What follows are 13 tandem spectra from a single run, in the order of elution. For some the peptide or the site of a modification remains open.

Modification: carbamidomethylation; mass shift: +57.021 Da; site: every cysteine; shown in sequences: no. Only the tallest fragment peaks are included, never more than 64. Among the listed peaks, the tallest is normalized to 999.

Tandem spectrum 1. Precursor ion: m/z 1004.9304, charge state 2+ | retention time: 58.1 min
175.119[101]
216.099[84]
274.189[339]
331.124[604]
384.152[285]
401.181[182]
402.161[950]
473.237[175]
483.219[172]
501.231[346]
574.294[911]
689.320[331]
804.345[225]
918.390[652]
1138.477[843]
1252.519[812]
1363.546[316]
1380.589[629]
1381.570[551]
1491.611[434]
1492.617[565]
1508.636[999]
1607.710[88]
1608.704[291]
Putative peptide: TNN(deam)AVQQNGYNDDGNEVR
Confidence in the match: very likely, 90%
Other contenders: TN(deam)NAVQQNGYNDDGNEVR (long shot, 10%)
Matched intensity: 91% | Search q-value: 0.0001 | Protein: Outer-membrane porin D (oprQ, Q88R66) | Residues: 412-429
Matched peaks for the first candidate: 175.119 -> y1; 274.189 -> y2; 574.294 -> y5; 689.320 -> y6; 804.345 -> y7; 918.390 -> y8; 1138.477 -> y10; 1252.519 -> y11; 1380.589 -> y12; 1508.636 -> y13; 1607.710 -> y14; 216.099 -> b2; 331.124 -> b3; 402.161 -> b4; 501.231 -> b5; 1363.546 -> y12-NH3; 1491.611 -> y13-NH3; 384.152 -> b4-H2O; 483.219 -> b5-H2O; 473.237 -> a5; 1492.617 -> y13-NH3 M+1

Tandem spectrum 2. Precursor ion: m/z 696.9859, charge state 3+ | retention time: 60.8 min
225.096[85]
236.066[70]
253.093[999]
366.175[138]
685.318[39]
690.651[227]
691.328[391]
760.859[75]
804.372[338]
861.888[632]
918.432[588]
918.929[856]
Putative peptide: DHLDSGSVSSPNRETEAMR selected as M+1
Confidence in the match: toss-up, 45%
Other contenders: DHLDSGSVASPNRETEAM(ox)R selected as M+1 (long shot, 15%)
Matched peaks for the first candidate: 760.859 -> y14++; 804.372 -> y15++; 861.888 -> y16++; 918.432 -> y17++; 253.093 -> b2; 366.175 -> b3; 225.096 -> a2; 690.651 -> prec-H2O+++; 918.929 -> y17++ M+1

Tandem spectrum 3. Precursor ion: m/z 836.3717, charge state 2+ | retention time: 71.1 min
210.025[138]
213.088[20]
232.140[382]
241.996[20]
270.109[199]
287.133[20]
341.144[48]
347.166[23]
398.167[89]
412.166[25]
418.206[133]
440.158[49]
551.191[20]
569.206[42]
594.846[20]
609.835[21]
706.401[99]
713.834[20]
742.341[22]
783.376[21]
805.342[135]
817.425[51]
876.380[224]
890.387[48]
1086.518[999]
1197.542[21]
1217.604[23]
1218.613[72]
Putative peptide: GMGPDQPIASNADAN(deam)GR
Confidence in the match: near certain, 99%
Other contenders: none found
Matched intensity: 81% | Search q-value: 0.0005 | Protein: OmpA/MotB domain-containing protein (yiaD, Q88PS5) | Residues: 192-208
Matched peaks: 232.140 -> y2; 347.166 -> y3; 418.206 -> y4; 805.342 -> y8; 876.380 -> y9; 1086.518 -> y11; 713.834 -> y14++; 742.341 -> y15++; 1197.542 -> y12-NH3; 440.158 -> b5-H2O; 569.206 -> b6-NH3; 213.088 -> int PD; 270.109 -> int GPD; 341.144 -> int PDQ; 398.167 -> int GPDQ

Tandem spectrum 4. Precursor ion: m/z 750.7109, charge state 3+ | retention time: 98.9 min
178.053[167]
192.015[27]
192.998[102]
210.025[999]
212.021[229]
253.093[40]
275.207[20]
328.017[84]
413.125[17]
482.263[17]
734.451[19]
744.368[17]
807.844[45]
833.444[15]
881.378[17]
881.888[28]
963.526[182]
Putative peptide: FGNTYHLTHNENDAFIVKK selected as M+2
Confidence in the match: toss-up, 60%
Other contenders: none found
Matched peaks: 275.207 -> y2; 833.444 -> y14++; 807.844 -> b14++; 881.378 -> b15++; 744.368 -> prec-NH3+++; 881.888 -> b15++ M+1

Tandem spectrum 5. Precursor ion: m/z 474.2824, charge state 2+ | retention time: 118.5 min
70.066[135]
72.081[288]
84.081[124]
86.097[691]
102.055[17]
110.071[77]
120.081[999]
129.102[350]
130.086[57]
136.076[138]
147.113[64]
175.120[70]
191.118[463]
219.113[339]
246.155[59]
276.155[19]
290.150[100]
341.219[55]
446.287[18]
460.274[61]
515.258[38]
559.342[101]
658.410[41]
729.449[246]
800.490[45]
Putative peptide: FAAVVALQ(deam)K
Confidence in the match: near certain, 98%
Other contenders: none found
Matched intensity: 88% | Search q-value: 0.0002 | Protein: Small ribosomal subunit protein uS14 (rpsN, Q88QM2) | Residues: 42-50
Matched peaks: 147.113 -> y1; 276.155 -> y2; 460.274 -> y4; 559.342 -> y5; 658.410 -> y6; 729.449 -> y7; 800.490 -> y8; 219.113 -> b2; 290.150 -> b3; 129.102 -> y1-H2O; 130.086 -> y1-NH3; 191.118 -> a2; 341.219 -> int AAVV; 72.081 -> immonium V; 84.081 -> immonium K-NH3; 86.097 -> immonium L/I; 120.081 -> immonium F

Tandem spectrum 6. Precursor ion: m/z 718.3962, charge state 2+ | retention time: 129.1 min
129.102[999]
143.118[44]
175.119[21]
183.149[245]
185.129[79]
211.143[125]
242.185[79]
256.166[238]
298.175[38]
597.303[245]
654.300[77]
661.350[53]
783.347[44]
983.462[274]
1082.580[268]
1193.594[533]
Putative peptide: IKPISLEGMYQR selected as M+1
Confidence in the match: very likely, 85%
Other contenders: IKPISLEGM(ox)FQR selected as M+1 (long shot, 10%)
Matched intensity: 41% | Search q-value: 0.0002 | Protein: Fructose-1,6-bisphosphate aldolase (fba, Q88D67) | Residues: 332-343
Matched peaks for the first candidate: 175.119 -> y1; 654.300 -> y5; 783.347 -> y6; 983.462 -> y8; 1193.594 -> y10; 597.303 -> y10++; 661.350 -> y11++; 242.185 -> b2; 298.175 -> int PIS

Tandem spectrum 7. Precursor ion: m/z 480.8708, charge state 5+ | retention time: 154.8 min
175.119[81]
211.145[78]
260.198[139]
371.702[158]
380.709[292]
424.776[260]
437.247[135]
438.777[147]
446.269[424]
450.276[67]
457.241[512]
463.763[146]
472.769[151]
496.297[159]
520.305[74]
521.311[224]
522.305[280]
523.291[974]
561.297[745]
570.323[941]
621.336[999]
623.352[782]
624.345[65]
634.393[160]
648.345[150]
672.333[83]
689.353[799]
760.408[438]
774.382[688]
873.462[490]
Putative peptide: RNPKPLIGYSDITALHTAIYR selected as M+1
Confidence in the match: near certain, 99%
Other contenders: none found
Matched intensity: 46% | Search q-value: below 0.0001 | Protein: Muramoyltetrapeptide carboxypeptidase (PP_4799, Q88DM6) | Residues: 107-127
Matched peaks: 175.119 -> y1; 522.305 -> y4; 623.352 -> y5; 760.408 -> y6; 380.709 -> y6++; 437.247 -> y7++; 472.769 -> y8++; 523.291 -> y9++; 496.297 -> b4; 438.777 -> b8++; 520.305 -> b9++; 621.336 -> b11++; 371.702 -> y6-H2O++; 463.763 -> y8-H2O++; 211.145 -> int PL

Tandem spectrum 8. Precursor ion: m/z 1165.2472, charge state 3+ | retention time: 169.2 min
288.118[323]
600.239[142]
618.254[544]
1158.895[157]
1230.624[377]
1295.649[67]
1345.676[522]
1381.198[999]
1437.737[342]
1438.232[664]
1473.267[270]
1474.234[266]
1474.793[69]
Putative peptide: TADMQAIATEGMSQGLDKDYLKADNAAIIAHTK selected as M+2
Confidence in the match: toss-up, 60%
Other contenders: none found
Matched peaks: 1230.624 -> y23++; 1345.676 -> y25++; 1381.198 -> y26++; 1437.737 -> y27++; 1473.267 -> y28++; 288.118 -> b3; 618.254 -> b6; 600.239 -> b6-H2O; 1158.895 -> prec-NH3+++; 1438.232 -> y27++ M+1

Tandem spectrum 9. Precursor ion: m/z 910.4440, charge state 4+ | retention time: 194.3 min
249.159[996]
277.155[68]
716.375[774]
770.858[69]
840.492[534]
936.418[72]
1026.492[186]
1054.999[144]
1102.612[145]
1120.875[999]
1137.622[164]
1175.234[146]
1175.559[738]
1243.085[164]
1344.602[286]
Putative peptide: IYGGGILSSPKETVYSLSDEPEHQAFDPIEAMR selected as M+2
Confidence in the match: toss-up, 50%
Other contenders: IYGGGILSSPKETVYSLSDEPEHQAFDPLEAMR selected as M+2 (long shot, 10%)
Matched peaks for the first candidate: 716.375 -> y6; 770.858 -> y13++; 936.418 -> y16++; 1120.875 -> y31+++; 1175.234 -> y32+++; 277.155 -> b2; 249.159 -> a2; 1175.559 -> y32+++ M+1

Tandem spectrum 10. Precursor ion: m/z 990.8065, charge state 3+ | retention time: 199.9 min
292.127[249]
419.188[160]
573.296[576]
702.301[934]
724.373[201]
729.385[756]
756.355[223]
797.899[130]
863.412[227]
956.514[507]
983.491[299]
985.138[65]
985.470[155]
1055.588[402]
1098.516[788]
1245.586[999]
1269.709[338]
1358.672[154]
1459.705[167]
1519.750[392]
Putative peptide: MMRPGEPPTKDAAETLFN(deam)NLFFSAER
Confidence in the match: very likely, 85%
Other contenders: none found
Matched intensity: 54% | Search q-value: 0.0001 | Protein: DNA-directed RNA polymerase subunit beta (rpoB, Q88QP2) | Residues: 374-399
Matched peaks: 756.355 -> y6; 983.491 -> y8; 1098.516 -> y9; 1245.586 -> y10; 1358.672 -> y11; 1459.705 -> y12; 419.188 -> b3; 702.301 -> b6; 863.412 -> b16++; 985.470 -> b18-H2O++; 985.138 -> prec-NH3+++

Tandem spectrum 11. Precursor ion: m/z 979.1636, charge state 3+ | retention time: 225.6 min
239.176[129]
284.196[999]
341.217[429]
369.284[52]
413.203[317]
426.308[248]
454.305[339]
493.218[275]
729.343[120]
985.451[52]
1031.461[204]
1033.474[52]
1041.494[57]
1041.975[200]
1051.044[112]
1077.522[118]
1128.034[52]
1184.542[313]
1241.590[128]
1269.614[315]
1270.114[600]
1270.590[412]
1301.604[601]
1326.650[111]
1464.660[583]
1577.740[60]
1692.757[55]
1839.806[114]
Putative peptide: LGIIGINTALEFDIYGNVNSTHVCGTR selected as M+1
Confidence in the match: toss-up, 45%
Other contenders: LGIIGINTALEFDLYGNVNSTHVCGTR selected as M+1 (toss-up, 45%)
Matched peaks for the first candidate: 493.218 -> y4; 729.343 -> y6; 1031.461 -> y9; 1301.604 -> y12; 1464.660 -> y13; 1577.740 -> y14; 1692.757 -> y15; 1041.494 -> y18++; 1184.542 -> y21++; 1269.614 -> y23++; 284.196 -> b3; 454.305 -> b5; 426.308 -> a5; 341.217 -> int GIIG; 1270.114 -> y23++ M+1

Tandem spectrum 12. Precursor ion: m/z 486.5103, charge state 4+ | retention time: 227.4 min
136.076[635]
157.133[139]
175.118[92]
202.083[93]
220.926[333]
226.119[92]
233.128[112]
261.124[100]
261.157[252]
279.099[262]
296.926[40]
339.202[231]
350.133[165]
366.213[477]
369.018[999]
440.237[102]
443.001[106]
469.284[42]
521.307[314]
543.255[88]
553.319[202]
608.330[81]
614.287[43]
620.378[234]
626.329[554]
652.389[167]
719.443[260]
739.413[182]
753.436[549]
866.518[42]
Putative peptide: SNVNQALYDALTVLQHR selected as M+1
Confidence in the match: near certain, 99%
Other contenders: none found
Matched intensity: 33% | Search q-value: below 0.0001 | Protein: Amidophosphoribosyltransferase (purF, Q88LD5) | Residues: 11-27
Matched peaks: 175.118 -> y1; 440.237 -> y3; 553.319 -> y4; 652.389 -> y5; 753.436 -> y6; 866.518 -> y7; 469.284 -> y8++; 608.330 -> y10++; 202.083 -> b2; 543.255 -> b5; 614.287 -> b6; 350.133 -> int YDA; 136.076 -> immonium Y

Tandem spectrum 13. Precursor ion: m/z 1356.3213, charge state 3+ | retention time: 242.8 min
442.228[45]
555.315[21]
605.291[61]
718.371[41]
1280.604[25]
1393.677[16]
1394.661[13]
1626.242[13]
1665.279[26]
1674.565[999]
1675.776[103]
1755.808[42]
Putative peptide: IGIEAAYPPFAFKQPDGSIAGFDYDIGNALCEEMKTK selected as M+3
Confidence in the match: toss-up, 50%
Other contenders: IGIEAAYPPFAFKQ(deam)PDGSIAGFDYDIGNALCEEMKTK selected as M+2 (long shot, 5%)
Matched peaks for the first candidate: 1280.604 -> y11; 1393.677 -> y12; 555.315 -> b6; 718.371 -> b7; 1665.279 -> y30-NH3++

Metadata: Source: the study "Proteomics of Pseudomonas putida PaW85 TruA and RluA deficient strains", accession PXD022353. The sample is from Pseudomonas putida KT2440. The peptides result from digestion with trypsin. Data acquired on LTQ Orbitrap XL.